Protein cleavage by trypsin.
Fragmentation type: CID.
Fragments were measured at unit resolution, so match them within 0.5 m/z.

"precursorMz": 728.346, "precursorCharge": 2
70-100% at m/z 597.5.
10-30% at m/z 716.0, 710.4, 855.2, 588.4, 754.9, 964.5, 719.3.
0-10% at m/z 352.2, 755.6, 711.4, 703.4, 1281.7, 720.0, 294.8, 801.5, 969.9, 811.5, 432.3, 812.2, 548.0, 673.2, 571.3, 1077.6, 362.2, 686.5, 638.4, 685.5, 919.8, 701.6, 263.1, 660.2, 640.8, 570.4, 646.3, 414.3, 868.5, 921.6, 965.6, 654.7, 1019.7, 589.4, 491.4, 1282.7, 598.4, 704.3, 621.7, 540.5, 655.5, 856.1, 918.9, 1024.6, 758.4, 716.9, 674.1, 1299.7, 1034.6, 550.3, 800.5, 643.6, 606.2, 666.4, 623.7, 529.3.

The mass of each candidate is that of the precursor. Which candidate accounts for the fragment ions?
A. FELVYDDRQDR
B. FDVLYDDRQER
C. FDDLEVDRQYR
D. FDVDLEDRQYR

B.

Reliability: very high
Ion assignments: 263.1 is b2 | 352.2 is y5++ | 362.2 is b3 | 414.3 is y3-H2O | 432.3 is y3 | 491.4 is y7++ | 548.0 is y8++ | 570.4 is y4-H2O | 571.3 is y4-NH3 | 588.4 is y4 | 589.4 is y4 13C | 597.5 is y9++ | 638.4 is b5 | 703.4 is y5 | 704.3 is y5 13C | 719.3 is parent-H2O++ | 801.5 is y6-NH3 | 868.5 is b7 | 964.5 is y7-NH3 | 965.6 is y7-NH3 13C | 1024.6 is b8 | 1077.6 is y8-NH3 | 1281.7 is b10 | 1282.7 is b10 13C